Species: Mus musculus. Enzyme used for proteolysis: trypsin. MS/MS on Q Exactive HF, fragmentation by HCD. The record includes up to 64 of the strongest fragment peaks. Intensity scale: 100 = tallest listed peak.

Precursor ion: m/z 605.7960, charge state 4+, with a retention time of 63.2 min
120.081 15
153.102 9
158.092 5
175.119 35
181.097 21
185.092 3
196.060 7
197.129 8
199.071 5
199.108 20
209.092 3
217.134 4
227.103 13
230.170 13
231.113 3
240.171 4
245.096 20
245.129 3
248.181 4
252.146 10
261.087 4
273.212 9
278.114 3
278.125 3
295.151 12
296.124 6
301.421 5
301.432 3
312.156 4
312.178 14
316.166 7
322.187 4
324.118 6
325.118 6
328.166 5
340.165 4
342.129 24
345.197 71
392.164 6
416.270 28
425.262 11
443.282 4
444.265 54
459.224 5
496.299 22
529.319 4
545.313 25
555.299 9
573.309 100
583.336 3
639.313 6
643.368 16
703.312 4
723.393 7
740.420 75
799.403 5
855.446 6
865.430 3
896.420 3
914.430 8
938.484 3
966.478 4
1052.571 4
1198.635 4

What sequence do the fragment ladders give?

Precursor: m/z 605.7960; charge: 4+; neutral mass: 2419.155 Da.

The y-ion series, read from the C-terminus, with a start of 19.018 (water plus a proton):
y1 175.119: +156.101 = R
y2 312.178: +137.059 = H
y3 425.262: +113.084 = L/I
y4 496.299: +71.037 = A
y5 643.368: +147.069 = F
y6 740.420: +97.052 = P
y7 855.446: +115.026 = D
How far from the last y ion to MH+? 1564.72 = an unresolved gap

b series, N-terminal end first, starting from the mass of a proton (1.007):
b1 345.197: +344.190 = D with the terminal +229.16
b2 444.265: +99.068 = V
b3 573.309: +129.044 = E
b5 799.403: +226.094 = a gap that could be E + P
b6 914.430: +115.027 = D

The complement of y 855.446 lies 651.29 from b 914.430: an unresolved gap

Result: [+229.1629]-DVE[gap 226.094]D[gap 651.29]DPFALHR, incomplete where a mass is shown. Any L could be I.

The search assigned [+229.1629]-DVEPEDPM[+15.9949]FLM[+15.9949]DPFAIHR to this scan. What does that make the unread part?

226.094 = PE (calculated 226.095)
651.29 = PM[+15.9949]FLM[+15.9949] (calculated 651.276)
Total: 2419.139 Da calculated, 2419.155 Da from the precursor.

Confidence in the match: 99%
Peak annotations: 175.12 y1, 312.18 y2, 425.26 y3, 496.30 y4, 643.37 y5, 322.19 y5++, 740.42 y6, 855.45 y7, 345.20 b1, 444.27 b2, 573.31 b3, 799.40 b5, 914.43 b6, 158.09 y1-NH3, 295.15 y2-NH3, 723.39 y6-NH3, 938.48 y8-CH4SO, 1198.64 y10-CH4SO, 555.30 b3-H2O, 896.42 b6-H2O, 416.27 a2, 545.31 a3, 199.11 internal-EP-CO, 209.09 internal-EP-H2O, 217.13 internal-PF-CO, 227.10 internal-EP, 245.10 internal-PM[+15.9949], 245.13 internal-PF, 316.17 internal-PFA, 324.12 internal-PED-H2O, 342.13 internal-PED, 392.16 internal-PM[+15.9949]F, 120.08 F immonium, 230.17 intact tag